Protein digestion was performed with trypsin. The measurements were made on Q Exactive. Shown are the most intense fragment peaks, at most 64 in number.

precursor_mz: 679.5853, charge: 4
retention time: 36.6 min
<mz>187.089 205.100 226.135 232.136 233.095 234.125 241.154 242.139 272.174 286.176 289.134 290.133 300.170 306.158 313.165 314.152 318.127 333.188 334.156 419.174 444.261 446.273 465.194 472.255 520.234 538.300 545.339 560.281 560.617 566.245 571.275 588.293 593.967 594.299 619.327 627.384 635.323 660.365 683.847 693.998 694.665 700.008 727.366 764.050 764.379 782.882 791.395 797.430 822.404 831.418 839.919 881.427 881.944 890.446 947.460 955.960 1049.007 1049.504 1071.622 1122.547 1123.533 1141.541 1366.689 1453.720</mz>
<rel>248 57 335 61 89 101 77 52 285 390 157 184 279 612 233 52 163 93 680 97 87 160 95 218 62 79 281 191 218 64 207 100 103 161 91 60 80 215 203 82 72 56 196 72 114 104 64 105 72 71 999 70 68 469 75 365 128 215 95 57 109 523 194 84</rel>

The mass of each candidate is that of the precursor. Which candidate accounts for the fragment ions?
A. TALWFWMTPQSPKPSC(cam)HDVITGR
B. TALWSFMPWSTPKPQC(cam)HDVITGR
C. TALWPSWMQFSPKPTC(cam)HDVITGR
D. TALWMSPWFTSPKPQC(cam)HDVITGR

Chosen: A (TALWFWMTPQSPKPSC(cam)HDVITGR).

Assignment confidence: high
Fragment annotation: {"internal MT-CO": 205.100, "y2": 232.136, "internal MT": 233.095, "internal LW-CO": 272.174, "b3": 286.176, "internal WM-CO": 290.133, "internal LW": 300.170, "internal WF-CO": 306.158, "internal WM": 318.127, "y3": 333.188, "internal WF": 334.156, "internal WMT": 419.174, "a4": 444.261, "y4": 446.273, "internal FWM": 465.194, "b4": 472.255, "internal WFW": 520.234, "internal PQSPK": 538.300, "y5": 545.339, "y15³⁺": 560.281, "y15³⁺ iso1": 560.617, "internal FWMT": 566.245, "y10²⁺": 571.275, "y16³⁺": 593.967, "y16³⁺ iso1": 594.299, "b5": 619.327, "y11²⁺": 635.323, "y6": 660.365, "y12²⁺": 683.847, "y13²⁺": 727.366, "y14-NH3²⁺": 782.882, "y14²⁺": 791.395, "y7": 797.430, "y15-NH3²⁺": 831.418, "y15²⁺": 839.919, "y16-H2O²⁺": 881.427, "y16²⁺": 890.446, "y17-NH3²⁺": 947.460, "y17²⁺": 955.960, "y18²⁺": 1049.007, "y18²⁺ iso1": 1049.504, "y19²⁺": 1122.547, "y10-H2O": 1123.533, "y10": 1141.541, "y12": 1366.689, "y13": 1453.720}